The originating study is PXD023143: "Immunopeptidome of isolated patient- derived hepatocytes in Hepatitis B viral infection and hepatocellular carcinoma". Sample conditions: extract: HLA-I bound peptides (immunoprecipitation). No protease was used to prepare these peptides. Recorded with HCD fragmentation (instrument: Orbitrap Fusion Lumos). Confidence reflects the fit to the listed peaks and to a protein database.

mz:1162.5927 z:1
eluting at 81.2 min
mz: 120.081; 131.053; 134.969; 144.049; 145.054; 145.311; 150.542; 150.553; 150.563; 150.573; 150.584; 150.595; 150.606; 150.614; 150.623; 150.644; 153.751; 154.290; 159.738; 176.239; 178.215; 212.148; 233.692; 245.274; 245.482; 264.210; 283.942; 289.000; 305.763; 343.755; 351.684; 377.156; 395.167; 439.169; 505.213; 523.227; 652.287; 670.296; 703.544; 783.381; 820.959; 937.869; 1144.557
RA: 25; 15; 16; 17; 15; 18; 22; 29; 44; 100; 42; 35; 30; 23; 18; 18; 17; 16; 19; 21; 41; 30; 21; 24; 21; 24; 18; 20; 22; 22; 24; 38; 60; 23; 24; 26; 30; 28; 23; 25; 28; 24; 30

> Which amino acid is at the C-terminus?
Residue: leucine or isoleucine (L/I).

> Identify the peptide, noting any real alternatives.
1. EHQQFITFL (95%)

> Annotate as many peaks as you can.
120.081: Imm-F
395.167: b3
505.213: b4-H2O
523.227: b4
652.287: b5-H2O
670.296: b5
783.381: b6
1144.557: precursor-H2O

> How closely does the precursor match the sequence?
The theoretical value, m/z 1162.5891, yields a relative error of +3.1 ppm.